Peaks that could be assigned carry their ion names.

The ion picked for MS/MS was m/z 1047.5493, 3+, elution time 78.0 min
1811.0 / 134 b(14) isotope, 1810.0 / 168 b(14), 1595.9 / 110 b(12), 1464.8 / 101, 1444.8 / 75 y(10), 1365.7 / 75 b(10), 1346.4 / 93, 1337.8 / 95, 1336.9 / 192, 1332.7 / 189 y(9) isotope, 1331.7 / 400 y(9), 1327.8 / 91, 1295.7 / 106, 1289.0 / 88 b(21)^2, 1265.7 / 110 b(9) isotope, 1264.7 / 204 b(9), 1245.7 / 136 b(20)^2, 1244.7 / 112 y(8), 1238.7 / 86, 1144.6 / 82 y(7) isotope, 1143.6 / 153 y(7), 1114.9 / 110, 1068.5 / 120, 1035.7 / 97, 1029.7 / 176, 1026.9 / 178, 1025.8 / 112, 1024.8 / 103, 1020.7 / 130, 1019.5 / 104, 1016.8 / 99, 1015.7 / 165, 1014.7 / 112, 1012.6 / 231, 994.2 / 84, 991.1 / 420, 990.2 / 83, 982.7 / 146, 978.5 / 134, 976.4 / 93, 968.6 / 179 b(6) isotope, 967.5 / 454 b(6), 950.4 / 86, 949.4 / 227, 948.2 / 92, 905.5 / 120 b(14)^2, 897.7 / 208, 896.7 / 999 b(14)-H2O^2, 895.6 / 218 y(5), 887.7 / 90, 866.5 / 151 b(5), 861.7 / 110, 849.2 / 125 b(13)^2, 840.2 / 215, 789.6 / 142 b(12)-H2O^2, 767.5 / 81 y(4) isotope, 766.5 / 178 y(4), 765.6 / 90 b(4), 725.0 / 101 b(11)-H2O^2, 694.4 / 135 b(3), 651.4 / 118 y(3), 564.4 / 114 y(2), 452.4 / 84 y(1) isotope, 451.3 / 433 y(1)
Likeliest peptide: (tmtpro)-EFIATTPSITTETISTTM(ox)EN(deam)SLK(tmtpro), probability 99%
Mods: a TMTpro tag on the N-terminus, oxidation on M18, deamidation on N20 and a TMTpro tag on K23 | Calculated monoisotopic mass: 3139.6343 Da | Error: -2.6 ppm | Bonds covered: 16 of 22 | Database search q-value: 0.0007 | Neutral mass: 3139.626 Da | Order taken from the database: E1-I3, P7-I9, T11-E12, T17-M18

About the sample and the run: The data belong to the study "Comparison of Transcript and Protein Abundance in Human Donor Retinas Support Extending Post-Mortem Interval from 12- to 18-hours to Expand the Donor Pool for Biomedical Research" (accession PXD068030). The specimen is from Homo sapiens. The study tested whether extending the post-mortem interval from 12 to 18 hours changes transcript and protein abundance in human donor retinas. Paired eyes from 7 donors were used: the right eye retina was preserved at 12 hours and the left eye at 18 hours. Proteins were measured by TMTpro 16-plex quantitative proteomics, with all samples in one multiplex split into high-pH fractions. The sample: material: retina (macular punch inferior to fovea); mixed in multiplex: post-mortem interval 12 h and 18 h, 7 donors; fraction: high pH fraction 26% acetonitrile. For digestion, trypsin was used. Mass spectrometer Orbitrap Eclipse, fragmentation CID. Low-resolution MS/MS; allow 0.5 m/z on fragment masses.